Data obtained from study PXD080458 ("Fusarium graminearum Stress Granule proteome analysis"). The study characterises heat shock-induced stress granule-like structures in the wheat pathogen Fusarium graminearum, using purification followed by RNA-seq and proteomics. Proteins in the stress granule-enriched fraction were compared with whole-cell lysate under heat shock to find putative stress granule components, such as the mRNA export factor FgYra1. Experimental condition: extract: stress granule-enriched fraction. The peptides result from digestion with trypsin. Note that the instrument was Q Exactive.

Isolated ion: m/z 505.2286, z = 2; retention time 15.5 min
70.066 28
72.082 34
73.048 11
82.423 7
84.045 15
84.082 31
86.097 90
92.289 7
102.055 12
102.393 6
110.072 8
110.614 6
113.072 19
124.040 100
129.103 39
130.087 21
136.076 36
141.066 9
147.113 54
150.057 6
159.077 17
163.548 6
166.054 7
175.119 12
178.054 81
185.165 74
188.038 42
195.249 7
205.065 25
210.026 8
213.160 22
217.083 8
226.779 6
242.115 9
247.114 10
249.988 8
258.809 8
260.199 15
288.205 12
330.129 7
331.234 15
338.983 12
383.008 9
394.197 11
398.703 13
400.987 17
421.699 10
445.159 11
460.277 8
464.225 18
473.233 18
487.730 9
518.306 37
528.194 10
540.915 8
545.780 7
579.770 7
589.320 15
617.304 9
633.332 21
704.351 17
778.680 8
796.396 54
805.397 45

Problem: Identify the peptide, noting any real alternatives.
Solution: GM[Oxidation]TDEEALK
Estimated probability: 0.99

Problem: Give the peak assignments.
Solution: 147.113: y1, 260.199: y2, 331.234: y3, 460.277: y4, 589.320: y5, 704.351: y6, 805.397: y7, 205.065: b2, 129.103: y1-H2O, 130.087: y1-NH3, 394.197: y7-H2O(2+), 141.066: b2-CH4SO, 242.115: b3-CH4SO, 473.233: prec-CH4SO(2+), 330.129: internal EEA, 445.159: internal DEEA, 84.045: imm E-H2O, 84.082: imm K-NH3, 86.097: imm L/I, 102.055: imm E

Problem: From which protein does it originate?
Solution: HMG box domain-containing protein (FUG_LOCUS541891, A0A2H3HND9, Gibberella zeae), residues 228 to 236.

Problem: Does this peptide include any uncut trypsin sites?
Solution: There are none.

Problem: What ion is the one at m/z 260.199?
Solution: For m/z 260.199, the assignment is y2: the last 2 residues (LK), charge 1+.

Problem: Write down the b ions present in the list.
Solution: b2.